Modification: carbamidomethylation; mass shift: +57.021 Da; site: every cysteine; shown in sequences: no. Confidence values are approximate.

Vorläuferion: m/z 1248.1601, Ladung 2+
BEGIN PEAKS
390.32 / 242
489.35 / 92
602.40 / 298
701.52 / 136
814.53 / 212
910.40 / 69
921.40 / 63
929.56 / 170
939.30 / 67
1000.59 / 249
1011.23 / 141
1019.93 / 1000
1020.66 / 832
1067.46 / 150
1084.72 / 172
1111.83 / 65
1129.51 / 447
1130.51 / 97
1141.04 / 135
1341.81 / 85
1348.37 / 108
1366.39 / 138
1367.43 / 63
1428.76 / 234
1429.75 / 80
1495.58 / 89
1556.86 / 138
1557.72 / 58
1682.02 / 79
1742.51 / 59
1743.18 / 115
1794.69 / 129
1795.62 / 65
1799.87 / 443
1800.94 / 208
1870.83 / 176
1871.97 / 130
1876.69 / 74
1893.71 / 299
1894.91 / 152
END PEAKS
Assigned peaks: 390.32 is y4 | 489.35 is y5 | 602.40 is y6 | 701.52 is y7 | 814.53 is y8 | 921.40 is b10-H2O | 929.56 is y9 | 939.30 is b10 | 1000.59 is y10 | 1011.23 is y21-H2O²⁺ | 1019.93 is y21²⁺ | 1067.46 is b11 | 1084.72 is y22²⁺ | 1111.83 is y11-H2O | 1129.51 is y11 | 1130.51 is y11 13C | 1141.04 is y23²⁺ | 1341.81 is y13 | 1428.76 is y14 | 1429.75 is y14 13C | 1495.58 is b15 | 1556.86 is y15 | 1557.72 is y15 13C | 1682.02 is b17 | 1743.18 is y17 | 1794.69 is b18 | 1795.62 is b18 13C | 1799.87 is y18 | 1800.94 is y18 13C | 1870.83 is y19 | 1871.97 is y19 13C | 1876.69 is b19-NH3 | 1893.71 is b19
Putative peptide: LTLEPAAGGEQSVIEADIVLVSAGR [near certain, 99%]
Mods: none | Chemical formula: C108H183N29O38 | Calculated monoisotopic mass: 2494.3279 Da | Mass error: -8.9 ppm | Share of listed intensity explained: 81% | Bonds covered: 17 of 24 | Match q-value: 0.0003 | Species: Oryza sativa

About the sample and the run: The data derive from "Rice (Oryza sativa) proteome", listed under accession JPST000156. Sample organism: Oryza sativa. Experimental condition: material: undifferentiated cultured cells; extract: tryptic digest; fraction: IEF fraction 1. The peptides result from digestion with trypsin. The instrument was LTQ Orbitrap. Fragment tolerance: 0.5 m/z.